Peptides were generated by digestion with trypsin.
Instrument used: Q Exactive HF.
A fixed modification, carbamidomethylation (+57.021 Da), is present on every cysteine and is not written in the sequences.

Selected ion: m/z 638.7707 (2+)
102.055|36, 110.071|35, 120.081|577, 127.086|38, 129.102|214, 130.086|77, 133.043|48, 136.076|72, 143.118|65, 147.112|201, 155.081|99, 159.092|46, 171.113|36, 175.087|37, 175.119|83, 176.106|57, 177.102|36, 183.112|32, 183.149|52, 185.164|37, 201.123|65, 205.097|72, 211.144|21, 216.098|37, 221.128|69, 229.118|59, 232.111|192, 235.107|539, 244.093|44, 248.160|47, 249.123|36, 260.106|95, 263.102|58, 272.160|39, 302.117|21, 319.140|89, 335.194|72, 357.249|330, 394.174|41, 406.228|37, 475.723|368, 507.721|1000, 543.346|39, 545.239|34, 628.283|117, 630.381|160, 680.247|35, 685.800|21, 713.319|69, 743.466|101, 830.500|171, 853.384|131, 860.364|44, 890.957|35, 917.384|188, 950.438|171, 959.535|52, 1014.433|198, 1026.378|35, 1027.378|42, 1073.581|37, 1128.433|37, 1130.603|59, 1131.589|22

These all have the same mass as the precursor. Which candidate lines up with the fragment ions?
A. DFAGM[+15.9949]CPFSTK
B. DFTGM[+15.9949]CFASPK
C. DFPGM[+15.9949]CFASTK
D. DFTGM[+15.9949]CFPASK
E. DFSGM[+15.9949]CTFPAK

The answer is C, DFPGM[+15.9949]CFASTK. The counts of b and y ions that match are 6 for A, 4 for B, 9 for C, 4 for D and 4 for E.

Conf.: confident
Peaks accounted for: y9++ = 507.721, imm. F = 120.081, a2 = 235.107, y9-CH4SO++ = 475.723, y1-H2O = 129.102, y1 = 147.112, y9 = 1014.433, y8 = 917.384, y9-CH4SO = 950.438, y8-CH4SO = 853.384, internal PG = 155.081, y1-NH3 = 130.086, y3 = 335.194, b2 = 263.102, imm. C(cam) = 133.043, y2 = 248.160, y7 = 860.364, internal PG-CO = 127.086, y4 = 406.228, internal PGM[+15.9949]CFA = 680.247, internal PGM[+15.9949] = 302.117
Likely interfering peptide: FGNESLSSVPIK, charge 2, m/z 639.34; its peaks: b2 = 205.097, b3 = 319.140, y3 = 357.249, y5 = 543.346, y6 = 630.381, y7 = 743.466, y8 = 830.500, y9 = 959.535, y10 = 1073.581, y11 = 1130.603